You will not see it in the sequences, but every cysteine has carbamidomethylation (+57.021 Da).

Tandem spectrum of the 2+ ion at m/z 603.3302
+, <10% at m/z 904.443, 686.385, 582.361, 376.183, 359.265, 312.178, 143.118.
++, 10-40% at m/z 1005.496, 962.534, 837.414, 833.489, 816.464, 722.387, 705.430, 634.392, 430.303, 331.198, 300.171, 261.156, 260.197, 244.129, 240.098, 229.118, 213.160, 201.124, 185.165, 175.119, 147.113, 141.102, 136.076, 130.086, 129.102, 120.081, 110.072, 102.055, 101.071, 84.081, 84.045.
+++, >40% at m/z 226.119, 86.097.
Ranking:
1. GSVEQAGFAVLK [99%]
Mods: none
Molecular formula: C54H88N14O17
Intensity explained: 69%
Cleavages seen: 8 of 11
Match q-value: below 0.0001
Source protein: N-acetylmuramoyl-L-alanine amidase AmiC (amiC, Q0KE26)
Organism: Cupriavidus necator
Observed mass: 1204.646 Da
Residues the ladder does not order: G1-V3, G7-F8
Marked peaks: 147.113 (y1), 260.197 (y2), 359.265 (y3), 430.303 (y4), 634.392 (y6), 705.430 (y7), 833.489 (y8), 962.534 (y9), 244.129 (b3), 129.102 (y1-H2O), 130.086 (y1-NH3), 816.464 (y8-NH3), 226.119 (b3-H2O), 185.165 (internal VL-CO), 201.124 (internal VE-CO), 213.160 (internal VL), 229.118 (internal VE), 84.045 (immonium E-H2O), 84.081 (immonium K-NH3), 86.097 (immonium L/I), 101.071 (immonium Q), 102.055 (immonium E), 120.081 (immonium F)

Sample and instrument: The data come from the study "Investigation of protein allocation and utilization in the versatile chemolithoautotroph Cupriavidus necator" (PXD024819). This sample is of Cupriavidus necator H16 origin. The study asks how the chemolithoautotroph Cupriavidus necator H16 allocates its proteome across growth conditions. Cells were grown in chemostats limited by fructose, formate, succinate or ammonium, with the dilution (growth) rate raised stepwise from 0.05 to 0.25 per hour. Steady-state proteomes were quantified label-free and used to constrain a resource balance analysis model. Protease: trypsin. How were the spectra acquired? On Q Exactive HF, using HCD.